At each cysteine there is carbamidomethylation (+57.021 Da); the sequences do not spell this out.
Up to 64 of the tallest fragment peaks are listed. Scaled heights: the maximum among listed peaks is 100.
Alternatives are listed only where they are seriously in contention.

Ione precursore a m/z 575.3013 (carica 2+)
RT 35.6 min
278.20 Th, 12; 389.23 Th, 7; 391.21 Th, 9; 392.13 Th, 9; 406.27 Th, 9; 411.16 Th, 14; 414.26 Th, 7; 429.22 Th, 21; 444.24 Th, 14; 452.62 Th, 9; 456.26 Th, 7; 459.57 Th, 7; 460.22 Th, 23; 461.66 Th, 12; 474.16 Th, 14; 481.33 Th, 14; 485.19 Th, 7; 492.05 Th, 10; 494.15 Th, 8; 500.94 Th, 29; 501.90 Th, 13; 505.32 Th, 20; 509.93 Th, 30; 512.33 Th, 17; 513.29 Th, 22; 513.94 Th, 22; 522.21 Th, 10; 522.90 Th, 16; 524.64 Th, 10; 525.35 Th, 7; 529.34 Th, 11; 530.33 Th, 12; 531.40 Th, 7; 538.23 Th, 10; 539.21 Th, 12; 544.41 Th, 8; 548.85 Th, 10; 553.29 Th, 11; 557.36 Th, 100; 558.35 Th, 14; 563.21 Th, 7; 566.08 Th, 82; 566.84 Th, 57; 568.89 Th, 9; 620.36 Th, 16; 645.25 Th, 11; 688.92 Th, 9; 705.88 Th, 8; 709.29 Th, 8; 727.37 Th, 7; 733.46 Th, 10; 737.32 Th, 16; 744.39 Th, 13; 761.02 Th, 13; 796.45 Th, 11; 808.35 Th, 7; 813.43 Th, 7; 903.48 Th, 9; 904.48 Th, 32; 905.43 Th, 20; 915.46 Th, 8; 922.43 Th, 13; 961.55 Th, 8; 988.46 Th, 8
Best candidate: TSNNIDVKKM
Chance of being right: 0.99
PTMs: none
Elemental formula: C47H84N14O17S
Monoisotopic mass: 1148.5860 Da
Precursor mass error: +1.8 ppm
Explained intensity: 26%
Species: Homo sapiens
Order not fixed by the main ion series: T1-S2, K9-M10
Fragment annotation:
278.20 Th, 12 y2; 389.23 Th, 7 none; 391.21 Th, 9 none; 392.13 Th, 9 none; 406.27 Th, 9 y3; 411.16 Th, 14 none; 414.26 Th, 7 none; 429.22 Th, 21 none; 444.24 Th, 14 none; 452.62 Th, 9 none; 456.26 Th, 7 none; 459.57 Th, 7 none; 460.22 Th, 23 none; 461.66 Th, 12 none; 474.16 Th, 14 none; 481.33 Th, 14 y8^2+; 485.19 Th, 7 none; 492.05 Th, 10 none; 494.15 Th, 8 none; 500.94 Th, 29 none; 501.90 Th, 13 none; 505.32 Th, 20 y4; 509.93 Th, 30 none; 512.33 Th, 17 b5-H2O; 513.29 Th, 22 b5-NH3; 513.94 Th, 22 none; 522.21 Th, 10 none; 522.90 Th, 16 none; 524.64 Th, 10 none; 525.35 Th, 7 none; 529.34 Th, 11 none; 530.33 Th, 12 b5; 531.40 Th, 7 none; 538.23 Th, 10 none; 539.21 Th, 12 none; 544.41 Th, 8 none; 548.85 Th, 10 none; 553.29 Th, 11 none; 557.36 Th, 100 none; 558.35 Th, 14 none; 563.21 Th, 7 none; 566.08 Th, 82 p-H2O^2+; 566.84 Th, 57 none; 568.89 Th, 9 none; 620.36 Th, 16 y5; 645.25 Th, 11 b6; 688.92 Th, 9 none; 705.88 Th, 8 none; 709.29 Th, 8 none; 727.37 Th, 7 b7-NH3; 733.46 Th, 10 y6; 737.32 Th, 16 none; 744.39 Th, 13 b7; 761.02 Th, 13 none; 796.45 Th, 11 none; 808.35 Th, 7 none; 813.43 Th, 7 none; 903.48 Th, 9 none; 904.48 Th, 32 none; 905.43 Th, 20 none; 915.46 Th, 8 none; 922.43 Th, 13 none; 961.55 Th, 8 y8; 988.46 Th, 8 none

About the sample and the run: Source species: Homo sapiens. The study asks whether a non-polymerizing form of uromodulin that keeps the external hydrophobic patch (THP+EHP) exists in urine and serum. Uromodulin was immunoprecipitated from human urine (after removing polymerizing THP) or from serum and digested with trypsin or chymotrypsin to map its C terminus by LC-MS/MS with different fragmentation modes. The sample: method: Orbitrap Fusion Lumos, chymotrypsin digest, CID. Proteins were proteolysed with chymotrypsin. How were the ions fragmented? By CID. Fragment m/z values are accurate only to about 0.5.